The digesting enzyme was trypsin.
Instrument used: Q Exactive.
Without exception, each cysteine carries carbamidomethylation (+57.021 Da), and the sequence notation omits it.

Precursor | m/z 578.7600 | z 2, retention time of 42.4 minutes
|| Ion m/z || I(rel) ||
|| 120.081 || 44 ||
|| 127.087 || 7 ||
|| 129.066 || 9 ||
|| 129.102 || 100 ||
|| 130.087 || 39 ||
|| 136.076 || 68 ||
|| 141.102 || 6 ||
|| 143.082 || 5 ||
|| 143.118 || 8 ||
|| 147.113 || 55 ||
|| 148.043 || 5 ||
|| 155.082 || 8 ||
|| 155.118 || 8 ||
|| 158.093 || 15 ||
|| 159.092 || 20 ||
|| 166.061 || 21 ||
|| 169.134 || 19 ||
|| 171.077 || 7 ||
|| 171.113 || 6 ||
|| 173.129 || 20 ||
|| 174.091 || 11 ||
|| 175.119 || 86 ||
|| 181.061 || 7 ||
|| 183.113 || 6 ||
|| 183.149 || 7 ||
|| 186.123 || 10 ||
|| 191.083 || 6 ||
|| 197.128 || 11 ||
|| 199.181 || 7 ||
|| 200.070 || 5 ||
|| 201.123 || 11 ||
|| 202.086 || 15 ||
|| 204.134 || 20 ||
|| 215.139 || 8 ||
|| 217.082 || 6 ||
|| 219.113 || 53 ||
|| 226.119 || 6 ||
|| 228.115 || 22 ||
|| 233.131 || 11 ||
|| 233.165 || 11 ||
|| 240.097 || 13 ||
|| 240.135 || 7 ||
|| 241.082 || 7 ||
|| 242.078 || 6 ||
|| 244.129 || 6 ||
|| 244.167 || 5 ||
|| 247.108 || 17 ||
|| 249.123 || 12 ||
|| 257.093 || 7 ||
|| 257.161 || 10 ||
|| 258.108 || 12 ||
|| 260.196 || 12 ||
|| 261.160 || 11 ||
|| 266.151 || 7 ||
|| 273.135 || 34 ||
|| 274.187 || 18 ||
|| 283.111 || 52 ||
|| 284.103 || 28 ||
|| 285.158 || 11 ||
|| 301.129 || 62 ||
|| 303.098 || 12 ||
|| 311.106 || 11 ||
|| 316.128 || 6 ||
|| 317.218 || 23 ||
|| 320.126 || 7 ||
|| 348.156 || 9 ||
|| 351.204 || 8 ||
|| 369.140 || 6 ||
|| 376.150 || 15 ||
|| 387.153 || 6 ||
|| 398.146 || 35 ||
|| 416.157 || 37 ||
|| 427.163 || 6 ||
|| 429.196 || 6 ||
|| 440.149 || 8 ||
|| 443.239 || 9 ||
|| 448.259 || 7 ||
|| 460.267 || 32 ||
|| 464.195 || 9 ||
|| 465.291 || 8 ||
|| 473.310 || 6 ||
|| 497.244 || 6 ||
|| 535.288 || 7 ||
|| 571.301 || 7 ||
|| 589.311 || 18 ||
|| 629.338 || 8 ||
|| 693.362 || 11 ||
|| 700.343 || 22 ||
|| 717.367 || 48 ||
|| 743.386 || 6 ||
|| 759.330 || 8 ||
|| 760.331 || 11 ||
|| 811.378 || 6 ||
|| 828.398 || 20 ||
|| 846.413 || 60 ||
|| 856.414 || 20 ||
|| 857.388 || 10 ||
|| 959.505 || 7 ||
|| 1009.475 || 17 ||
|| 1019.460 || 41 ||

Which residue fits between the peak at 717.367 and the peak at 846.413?
Gap 129.046: glutamate (E), residue mass 129.043.

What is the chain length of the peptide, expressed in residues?
Residues: 8.

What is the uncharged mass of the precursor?
The neutral mass is 1155.505 Da, from (m/z − 1.00728) × 2.

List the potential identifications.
{"M[+15.9949]YEQEWVR": "near certain"}

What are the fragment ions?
[(136.076, "imm(Y)"), (158.093, "y1-17"), (159.092, "imm(W)"), (175.119, "y1"), (247.108, "b2-64"), (257.161, "y2-17"), (274.187, "y2"), (283.111, "a2"), (311.106, "b2"), (369.140, "internal EQE-18"), (376.150, "b3-64"), (387.153, "internal EQE"), (440.149, "b3"), (443.239, "y3-17"), (460.267, "y3"), (571.301, "y4-18"), (589.311, "y4"), (700.343, "y5-17"), (717.367, "y5"), (828.398, "y6-18"), (846.413, "y6"), (1009.475, "y7")]